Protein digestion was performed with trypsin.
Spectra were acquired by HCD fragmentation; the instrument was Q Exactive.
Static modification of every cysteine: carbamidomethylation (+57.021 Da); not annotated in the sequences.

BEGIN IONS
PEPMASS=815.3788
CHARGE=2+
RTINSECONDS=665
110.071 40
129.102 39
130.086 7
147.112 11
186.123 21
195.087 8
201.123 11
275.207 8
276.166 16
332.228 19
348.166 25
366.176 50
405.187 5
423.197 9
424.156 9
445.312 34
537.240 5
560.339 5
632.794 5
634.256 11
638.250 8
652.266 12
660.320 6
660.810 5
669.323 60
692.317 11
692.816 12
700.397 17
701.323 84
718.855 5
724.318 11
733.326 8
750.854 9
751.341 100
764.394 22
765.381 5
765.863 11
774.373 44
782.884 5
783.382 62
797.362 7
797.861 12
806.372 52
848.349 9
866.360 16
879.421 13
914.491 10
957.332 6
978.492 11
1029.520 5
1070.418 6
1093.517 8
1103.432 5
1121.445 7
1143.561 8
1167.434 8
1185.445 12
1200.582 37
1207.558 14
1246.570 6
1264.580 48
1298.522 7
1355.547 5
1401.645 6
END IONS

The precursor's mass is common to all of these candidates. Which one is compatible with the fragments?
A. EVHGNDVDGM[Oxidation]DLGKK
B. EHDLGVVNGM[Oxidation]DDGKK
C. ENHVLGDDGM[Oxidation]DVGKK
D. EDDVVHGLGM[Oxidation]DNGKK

Answer: A
Looking at matched b and y ions, we get 25 for A, 6 for B, 6 for C and 6 for D.

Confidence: almost certain, 99%
Fragment ions:
| m/z | ion |
|---|---|
| 110.071 | H immonium |
| 129.102 | y1-H2O |
| 130.086 | y1-NH3 |
| 147.112 | y1 |
| 186.123 | int GK |
| 195.087 | int HG |
| 201.123 | a2 |
| 275.207 | y2 |
| 332.228 | y3 |
| 348.166 | b3-H2O |
| 366.176 | b3 |
| 405.187 | b4-H2O |
| 423.197 | b4 |
| 424.156 | int HGND |
| 445.312 | y4 |
| 537.240 | b5 |
| 560.339 | y5 |
| 632.794 | y12++ |
| 634.256 | b6-H2O |
| 652.266 | b6 |
| 669.323 | y13-CH4SO++ |
| 692.317 | y13-H2O++ |
| 692.816 | y13-NH3++ |
| 700.397 | y7-CH4SO |
| 701.323 | y13++ |
| 718.855 | y14-CH4SO++ |
| 733.326 | b7-H2O |
| 750.854 | y14++ |
| 751.341 | b7 |
| 764.394 | y7 |
| 783.382 | prec-CH4SO++ |
| 806.372 | prec-H2O++ |
| 848.349 | b8-H2O |
| 866.360 | b8 |
| 879.421 | y8 |
| 914.491 | y9-CH4SO |
| 978.492 | y9 |
| 1029.520 | y10-CH4SO |
| 1070.418 | b10 |
| 1093.517 | y10 |
| 1121.445 | b11-CH4SO |
| 1143.561 | y11-CH4SO |
| 1167.434 | b11-H2O |
| 1185.445 | b11 |
| 1200.582 | y12-CH4SO |
| 1207.558 | y11 |
| 1246.570 | y12-H2O |
| 1264.580 | y12 |
| 1298.522 | b12 |
| 1355.547 | b13 |
| 1401.645 | y13 |